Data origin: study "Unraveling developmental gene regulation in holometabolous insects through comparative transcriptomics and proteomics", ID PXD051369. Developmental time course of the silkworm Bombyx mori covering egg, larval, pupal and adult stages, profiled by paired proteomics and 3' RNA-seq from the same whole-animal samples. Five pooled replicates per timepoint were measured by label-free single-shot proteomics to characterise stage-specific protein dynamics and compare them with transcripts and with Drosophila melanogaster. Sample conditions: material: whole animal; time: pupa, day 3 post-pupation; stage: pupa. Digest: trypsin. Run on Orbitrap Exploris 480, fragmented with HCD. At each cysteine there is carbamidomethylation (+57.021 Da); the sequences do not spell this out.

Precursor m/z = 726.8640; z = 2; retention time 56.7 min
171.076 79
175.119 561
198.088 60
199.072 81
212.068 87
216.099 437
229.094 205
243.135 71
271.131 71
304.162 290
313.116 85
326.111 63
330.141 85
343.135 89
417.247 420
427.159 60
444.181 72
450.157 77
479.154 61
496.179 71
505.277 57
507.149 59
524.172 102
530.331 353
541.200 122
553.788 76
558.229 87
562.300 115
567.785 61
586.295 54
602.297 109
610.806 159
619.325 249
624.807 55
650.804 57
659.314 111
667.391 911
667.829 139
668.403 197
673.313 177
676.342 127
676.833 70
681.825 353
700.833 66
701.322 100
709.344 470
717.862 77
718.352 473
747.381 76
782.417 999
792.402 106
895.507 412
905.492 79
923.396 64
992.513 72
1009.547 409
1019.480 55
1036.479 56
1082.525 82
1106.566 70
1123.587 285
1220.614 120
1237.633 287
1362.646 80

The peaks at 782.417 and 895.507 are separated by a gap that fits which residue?
For a gap of 113.090, the match is leucine or isoleucine (L/I), with residue mass 113.084.

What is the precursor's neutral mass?
Neutral mass = 2 × (m/z − 1.00728) = 1451.713 Da.

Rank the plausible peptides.
  TNNNNIDHLLER	confident

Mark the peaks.
175.119 (y1), 304.162 (y2), 417.247 (y3), 530.331 (y4), 667.391 (y5), 782.417 (y6), 895.507 (y7), 1009.547 (y8), 505.277 (y8^2+), 1123.587 (y9), 562.300 (y9^2+), 1237.633 (y10), 619.325 (y10^2+), 676.342 (y11^2+), 216.099 (b2), 330.141 (b3), 444.181 (b4), 558.229 (b5), 923.396 (b8), 1036.479 (b9), 992.513 (y8-NH3), 1106.566 (y9-NH3), 553.788 (y9-NH3^2+), 1220.614 (y10-NH3), 610.806 (y10-NH3^2+), 667.829 (y11-NH3^2+), 198.088 (b2-H2O), 199.072 (b2-NH3), 313.116 (b3-NH3), 427.159 (b4-NH3), 541.200 (b5-NH3), 717.862 (precursor-H2O^2+), 718.352 (precursor-NH3^2+), 229.094 (int NN), 243.135 (int LE), 343.135 (int NNN)

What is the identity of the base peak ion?
The annotation at m/z 782.417 is y6, which stands for the last 6 residues (DHLLER), charge 1+.

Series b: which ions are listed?
b2, b3, b4, b5, b8 and b9.